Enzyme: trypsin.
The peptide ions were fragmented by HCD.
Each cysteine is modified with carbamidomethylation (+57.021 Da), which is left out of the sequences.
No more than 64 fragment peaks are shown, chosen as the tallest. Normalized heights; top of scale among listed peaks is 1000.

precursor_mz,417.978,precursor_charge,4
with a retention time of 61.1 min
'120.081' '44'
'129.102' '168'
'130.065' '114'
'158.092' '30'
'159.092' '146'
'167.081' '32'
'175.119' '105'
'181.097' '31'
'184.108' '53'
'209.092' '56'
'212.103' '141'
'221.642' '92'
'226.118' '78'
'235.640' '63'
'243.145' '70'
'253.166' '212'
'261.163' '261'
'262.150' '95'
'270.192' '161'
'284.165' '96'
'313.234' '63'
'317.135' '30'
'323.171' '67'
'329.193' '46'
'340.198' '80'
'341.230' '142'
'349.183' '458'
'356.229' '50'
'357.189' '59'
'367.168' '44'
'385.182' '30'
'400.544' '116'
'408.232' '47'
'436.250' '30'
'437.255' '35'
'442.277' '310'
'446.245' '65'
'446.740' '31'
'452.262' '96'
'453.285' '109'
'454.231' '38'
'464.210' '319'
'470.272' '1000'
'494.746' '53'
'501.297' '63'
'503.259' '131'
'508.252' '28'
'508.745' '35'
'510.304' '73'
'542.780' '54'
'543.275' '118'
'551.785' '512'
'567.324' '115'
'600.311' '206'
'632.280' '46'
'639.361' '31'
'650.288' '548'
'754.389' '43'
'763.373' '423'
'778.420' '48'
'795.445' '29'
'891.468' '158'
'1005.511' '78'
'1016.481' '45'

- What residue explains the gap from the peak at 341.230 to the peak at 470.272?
  The distance between the peaks is 129.042, which fits the residue mass of glutamate (E), 129.043.

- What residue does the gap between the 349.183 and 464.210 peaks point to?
  The match is aspartate (D): gap 115.027, residue mass 115.027.

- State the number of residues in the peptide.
  The peptide is 14 residues long.

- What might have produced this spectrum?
  1) LRAEPPNKLWDSSR - near certain, 99%

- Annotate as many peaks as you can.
  158.092 (y1-NH3), 159.092 (imm(W)), 175.119 (y1), 184.108 (internal PN-CO), 212.103 (internal PN), 235.640 (b4 2+), 243.145 (internal NK), 253.166 (b2-NH3), 262.150 (y2), 270.192 (b2), 284.165 (b5 2+), 313.234 (a3), 317.135 (y5-NH3 2+), 340.198 (internal PNK), 341.230 (b3), 349.183 (y3), 356.229 (internal NKL), 357.189 (internal RAE), 400.544 (y10 3+), 442.277 (a4), 452.262 (b4-H2O), 453.285 (internal PNKL), 464.210 (y4), 470.272 (b4), 494.746 (y8-NH3 2+), 501.297 (b9-H2O 2+), 503.259 (y8 2+), 510.304 (b9 2+), 542.780 (y9-H2O 2+), 543.275 (y9-NH3 2+), 551.785 (y9 2+), 567.324 (b5), 600.311 (y10 2+), 632.280 (y5-H2O), 639.361 (internal PNKLW), 650.288 (y5), 754.389 (internal PNKLWD), 763.373 (y6), 778.420 (b7), 891.468 (y7), 1005.511 (y8)

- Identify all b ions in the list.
  b2, b3, b4, b5, b7 and b9.

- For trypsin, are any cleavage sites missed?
  2 left uncut: after R2 and K8.